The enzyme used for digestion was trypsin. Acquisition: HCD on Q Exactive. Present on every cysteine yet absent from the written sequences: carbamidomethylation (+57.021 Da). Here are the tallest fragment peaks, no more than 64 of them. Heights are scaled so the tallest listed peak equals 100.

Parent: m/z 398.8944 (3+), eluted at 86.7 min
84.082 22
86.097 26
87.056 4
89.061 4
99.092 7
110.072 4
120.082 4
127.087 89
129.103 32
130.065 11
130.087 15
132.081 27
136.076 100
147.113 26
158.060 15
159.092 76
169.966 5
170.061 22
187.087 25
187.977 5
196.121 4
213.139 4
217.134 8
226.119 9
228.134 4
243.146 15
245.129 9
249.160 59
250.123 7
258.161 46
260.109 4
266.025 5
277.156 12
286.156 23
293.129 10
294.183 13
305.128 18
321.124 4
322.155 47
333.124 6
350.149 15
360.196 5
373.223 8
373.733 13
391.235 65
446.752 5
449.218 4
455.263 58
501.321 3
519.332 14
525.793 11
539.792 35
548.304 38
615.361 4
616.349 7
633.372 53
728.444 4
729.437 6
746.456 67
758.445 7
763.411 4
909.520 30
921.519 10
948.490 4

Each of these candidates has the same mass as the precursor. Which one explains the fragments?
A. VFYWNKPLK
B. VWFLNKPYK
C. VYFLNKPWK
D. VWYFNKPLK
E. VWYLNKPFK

Chosen: E (VWYLNKPFK). b and y ions with a match: 2 for A, 5 for B, 2 for C, 8 for D and 13 for E.

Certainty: 99%
Matched peaks:
| m/z | ion |
|---|---|
| 84.082 | imm(K-NH3) |
| 86.097 | imm(L/I) |
| 87.056 | imm(N) |
| 120.082 | imm(F) |
| 129.103 | y1-H2O |
| 130.087 | y1-NH3 |
| 136.076 | imm(Y) |
| 147.113 | y1 |
| 159.092 | imm(W) |
| 196.121 | y3++ |
| 217.134 | internal PF-CO |
| 228.134 | internal LN |
| 243.146 | internal NK |
| 245.129 | internal PF |
| 258.161 | a2 |
| 277.156 | y2-NH3 |
| 286.156 | b2 |
| 294.183 | y2 |
| 322.155 | internal WY-CO |
| 350.149 | internal WY |
| 373.223 | y3-H2O |
| 373.733 | y6++ |
| 391.235 | y3 |
| 446.752 | y7-NH3++ |
| 449.218 | b3 |
| 455.263 | y7++ |
| 501.321 | y4-H2O |
| 519.332 | y4 |
| 539.792 | y8-NH3++ |
| 548.304 | y8++ |
| 616.349 | y5-NH3 |
| 633.372 | y5 |
| 729.437 | y6-NH3 |
| 746.456 | y6 |
| 909.520 | y7 |